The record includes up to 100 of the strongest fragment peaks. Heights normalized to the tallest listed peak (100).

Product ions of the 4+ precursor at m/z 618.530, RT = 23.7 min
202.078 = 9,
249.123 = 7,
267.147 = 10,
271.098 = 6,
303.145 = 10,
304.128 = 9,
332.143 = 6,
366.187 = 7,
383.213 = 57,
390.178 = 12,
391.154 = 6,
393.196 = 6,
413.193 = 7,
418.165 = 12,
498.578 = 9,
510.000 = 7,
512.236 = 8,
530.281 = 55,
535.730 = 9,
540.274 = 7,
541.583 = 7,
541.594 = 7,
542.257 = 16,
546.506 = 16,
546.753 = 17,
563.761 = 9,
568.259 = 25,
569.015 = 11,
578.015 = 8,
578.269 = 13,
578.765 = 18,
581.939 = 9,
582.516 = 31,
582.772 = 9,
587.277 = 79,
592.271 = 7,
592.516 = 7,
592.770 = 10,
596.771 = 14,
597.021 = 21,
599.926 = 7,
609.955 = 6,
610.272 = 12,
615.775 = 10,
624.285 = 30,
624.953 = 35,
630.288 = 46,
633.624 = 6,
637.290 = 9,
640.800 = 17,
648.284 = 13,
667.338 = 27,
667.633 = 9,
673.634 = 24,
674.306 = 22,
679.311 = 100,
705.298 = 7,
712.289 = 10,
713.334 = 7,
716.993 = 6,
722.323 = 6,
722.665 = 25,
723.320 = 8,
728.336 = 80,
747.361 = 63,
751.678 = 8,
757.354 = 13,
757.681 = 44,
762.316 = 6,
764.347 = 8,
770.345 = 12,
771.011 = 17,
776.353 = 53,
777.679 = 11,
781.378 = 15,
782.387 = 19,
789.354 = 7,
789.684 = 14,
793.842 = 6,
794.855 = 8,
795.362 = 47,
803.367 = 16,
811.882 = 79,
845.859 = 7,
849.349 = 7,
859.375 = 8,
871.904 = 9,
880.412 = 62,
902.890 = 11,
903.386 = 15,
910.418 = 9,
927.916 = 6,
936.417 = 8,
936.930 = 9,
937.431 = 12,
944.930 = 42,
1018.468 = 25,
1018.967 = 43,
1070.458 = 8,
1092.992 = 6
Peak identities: y3 +HAR 383.213, y4 +F 530.281, y5 +H 667.338, y6 +N 781.378, y7 +E 910.418, y8 +C(+57.02) 1070.458, y8²⁺ 535.730, y9²⁺ +L 592.271, y10²⁺ +P 640.800, y12²⁺ +GR 747.361, y12³⁺ 498.578, y13²⁺ +E 811.882, y13³⁺ 541.594, y14²⁺ +H 880.412, y14³⁺ 587.277, y15²⁺ +E 944.930, y15³⁺ 630.288, y16²⁺ +F 1018.468, y16³⁺ 679.311, y17³⁺ +F 728.336, y18³⁺ +S 757.354, y18⁴⁺ 568.259, y19³⁺ +G 776.353, y19⁴⁺ 582.516, y20³⁺ +G 795.362, y20⁴⁺ 596.771, b3 +SGG 202.078, b7 712.289, b8 +H 849.349, b15²⁺ 845.859, b16²⁺ +N 902.890, y3-NH3 366.187, y6-NH3 764.347, y13-NH3²⁺ 803.367, y14-NH3²⁺ 871.904, y15-NH3²⁺ 936.417, b4-H2O 271.098, b5-H2O 418.165, y19⁴⁺ M+1 582.772, y9²⁺ M+1 592.770, y20⁴⁺ M+1 597.021, b16²⁺ M+1 903.386, y16²⁺ M+1 1018.967
Best candidate: SGGSFFEHEGRPLC(+57.02)ENHFHAR (very high, 99%)
Modifications: carbamidomethylation on C14; Formula: C107H151N35O32S; Monoisotopic mass: 2470.0985 Da; Intensity explained: 64%; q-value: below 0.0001; Protein's organism: Homo sapiens; Precursor neutral mass: 2470.091 Da

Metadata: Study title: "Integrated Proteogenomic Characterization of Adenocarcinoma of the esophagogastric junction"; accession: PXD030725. Derived from Homo sapiens. Experimental condition: material: esophagogastric junction tissue. Digest: trypsin. MS/MS acquired on autoflex.